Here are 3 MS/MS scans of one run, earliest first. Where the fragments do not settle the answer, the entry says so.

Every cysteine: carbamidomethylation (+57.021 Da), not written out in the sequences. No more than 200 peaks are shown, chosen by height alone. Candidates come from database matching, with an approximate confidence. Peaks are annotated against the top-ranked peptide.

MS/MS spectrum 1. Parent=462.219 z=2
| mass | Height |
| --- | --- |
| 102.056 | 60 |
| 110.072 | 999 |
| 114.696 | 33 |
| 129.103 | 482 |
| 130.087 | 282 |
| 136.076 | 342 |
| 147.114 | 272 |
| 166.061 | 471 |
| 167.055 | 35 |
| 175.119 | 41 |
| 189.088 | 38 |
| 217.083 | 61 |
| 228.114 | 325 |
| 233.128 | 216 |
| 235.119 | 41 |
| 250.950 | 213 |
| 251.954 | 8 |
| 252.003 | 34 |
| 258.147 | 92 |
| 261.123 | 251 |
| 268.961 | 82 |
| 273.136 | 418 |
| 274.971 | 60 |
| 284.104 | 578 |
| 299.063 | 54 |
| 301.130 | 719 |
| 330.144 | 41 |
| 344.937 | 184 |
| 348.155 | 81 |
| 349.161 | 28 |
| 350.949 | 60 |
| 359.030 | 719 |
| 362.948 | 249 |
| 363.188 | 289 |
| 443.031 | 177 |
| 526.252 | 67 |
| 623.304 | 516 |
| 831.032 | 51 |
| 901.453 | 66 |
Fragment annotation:
ion	m/z
y1 +K	147.11
y3 +SE	363.19
y4 +Y	526.25
y5 +P	623.30
b2 +YH	301.13
y1-H2O	129.10
y1-NH3	130.09
y2-H2O	258.15
a2	273.14
internal SE-CO	189.09
internal SE	217.08
internal PY-CO	233.13
internal HP	235.12
internal PY	261.12
internal PYS-H2O	330.14
internal PYS	348.16
Imm-E	102.06
Imm-H	110.07
Imm-Y	136.08
internal PYS+i	349.16
Putative peptide: YHPYSEK [fair]
Neutral mass: 922.423 Da

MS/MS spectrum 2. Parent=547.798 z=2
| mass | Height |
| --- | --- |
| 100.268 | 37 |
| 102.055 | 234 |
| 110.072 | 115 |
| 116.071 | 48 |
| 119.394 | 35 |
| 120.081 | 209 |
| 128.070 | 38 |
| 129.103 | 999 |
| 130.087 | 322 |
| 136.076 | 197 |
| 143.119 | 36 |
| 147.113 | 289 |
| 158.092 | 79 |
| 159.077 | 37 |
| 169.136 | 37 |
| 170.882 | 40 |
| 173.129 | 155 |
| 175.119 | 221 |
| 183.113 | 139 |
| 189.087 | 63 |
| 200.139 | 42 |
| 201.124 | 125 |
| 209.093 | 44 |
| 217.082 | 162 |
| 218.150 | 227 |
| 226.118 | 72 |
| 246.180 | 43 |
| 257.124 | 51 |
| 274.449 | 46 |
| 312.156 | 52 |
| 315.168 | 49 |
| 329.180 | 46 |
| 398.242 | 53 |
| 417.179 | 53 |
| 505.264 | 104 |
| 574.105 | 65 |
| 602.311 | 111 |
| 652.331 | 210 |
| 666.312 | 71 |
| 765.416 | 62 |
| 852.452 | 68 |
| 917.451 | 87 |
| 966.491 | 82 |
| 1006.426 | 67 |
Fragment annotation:
ion	m/z
y1 +K	147.11
y2 +A	218.15
y5 +GTE	505.26
y6 +F	652.33
y7 +L	765.42
y8 +S	852.45
y9 +N	966.49
y1-H2O	129.10
y1-NH3	130.09
y2-H2O	200.14
y2-NH3	201.12
y3-H2O	329.18
b2-NH3	226.12
internal NSL	315.17
Imm-E	102.06
Imm-F	120.08
Putative peptide: KNSLFGTEAK [firm]
Bond coverage: 7 of 9
Neutral mass: 1093.581 Da

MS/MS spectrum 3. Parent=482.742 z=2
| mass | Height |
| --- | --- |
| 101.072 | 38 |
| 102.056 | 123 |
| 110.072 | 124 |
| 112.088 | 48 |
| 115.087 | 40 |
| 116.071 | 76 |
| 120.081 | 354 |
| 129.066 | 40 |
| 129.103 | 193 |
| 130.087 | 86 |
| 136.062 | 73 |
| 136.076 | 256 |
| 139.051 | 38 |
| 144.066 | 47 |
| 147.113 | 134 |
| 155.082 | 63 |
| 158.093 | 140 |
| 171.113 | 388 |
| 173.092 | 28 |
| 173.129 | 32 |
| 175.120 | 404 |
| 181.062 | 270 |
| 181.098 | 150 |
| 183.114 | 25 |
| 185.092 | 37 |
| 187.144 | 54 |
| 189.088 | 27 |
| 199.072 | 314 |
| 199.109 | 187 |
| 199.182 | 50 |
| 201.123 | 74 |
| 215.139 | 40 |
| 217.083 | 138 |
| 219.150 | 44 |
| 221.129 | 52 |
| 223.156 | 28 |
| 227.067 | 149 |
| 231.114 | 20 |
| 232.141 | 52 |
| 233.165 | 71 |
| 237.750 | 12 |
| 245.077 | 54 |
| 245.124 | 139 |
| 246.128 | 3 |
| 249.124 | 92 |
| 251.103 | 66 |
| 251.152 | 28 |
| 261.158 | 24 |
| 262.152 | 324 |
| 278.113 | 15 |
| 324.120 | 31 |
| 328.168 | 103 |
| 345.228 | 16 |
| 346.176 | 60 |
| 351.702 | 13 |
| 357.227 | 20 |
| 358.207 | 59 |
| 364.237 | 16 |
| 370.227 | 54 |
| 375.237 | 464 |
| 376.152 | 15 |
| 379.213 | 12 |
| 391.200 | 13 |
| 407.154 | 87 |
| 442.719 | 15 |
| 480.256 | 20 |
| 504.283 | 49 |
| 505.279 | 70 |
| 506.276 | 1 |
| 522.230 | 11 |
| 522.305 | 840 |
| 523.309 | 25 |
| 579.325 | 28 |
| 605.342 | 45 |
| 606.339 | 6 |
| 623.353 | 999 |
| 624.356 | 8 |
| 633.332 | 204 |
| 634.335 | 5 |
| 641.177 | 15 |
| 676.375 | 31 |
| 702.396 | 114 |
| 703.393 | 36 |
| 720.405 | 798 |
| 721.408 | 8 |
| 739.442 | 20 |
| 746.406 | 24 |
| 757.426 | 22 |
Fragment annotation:
ion	m/z
y1 +R	175.12
y2 +S	262.15
y3 +I	375.24
y4 +F	522.31
y5 +T	623.35
y6 +P	720.41
b2 +ED	245.08
y1-NH3	158.09
y2-NH3	245.12
y3-H2O	357.23
y3-NH3	358.21
y4-NH3	505.28
y5-H2O	605.34
y6-H2O	702.40
y6-H2O(2+)	351.70
b2-H2O	227.07
b3-H2O	324.12
a1	102.06
a2	217.08
internal PT-CO	171.11
internal IS-CO	173.13
internal PT-H2O	181.10
internal IS-H2O	183.11
internal PT	199.11
internal IS	201.12
internal TF-CO	221.13
internal TF-H2O	231.11
internal FI-CO	233.17
internal TF	249.12
internal FI	261.16
internal PTF-H2O	328.17
internal PTF	346.18
Imm-R-NH3	112.09
Imm-F	120.08
y2-NH3+i	246.13
y4+i	523.31
y5+i	624.36
y6-H2O+i	703.39
y6+i	721.41
Putative peptide: EDPTFISR [firm]
Bond coverage: 6 of 7
Neutral mass: 963.469 Da

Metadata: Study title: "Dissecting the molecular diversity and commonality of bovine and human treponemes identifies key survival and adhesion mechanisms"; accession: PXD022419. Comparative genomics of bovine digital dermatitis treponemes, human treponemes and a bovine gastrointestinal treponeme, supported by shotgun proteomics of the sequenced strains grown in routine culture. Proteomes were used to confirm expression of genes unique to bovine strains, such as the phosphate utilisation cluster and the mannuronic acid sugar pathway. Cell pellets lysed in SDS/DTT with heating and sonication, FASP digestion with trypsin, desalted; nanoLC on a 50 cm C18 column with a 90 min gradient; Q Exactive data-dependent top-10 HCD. Sample conditions: organism: Treponema sp. T19; material: cell pellet. Enzyme: trypsin. Data were collected on Q Exactive.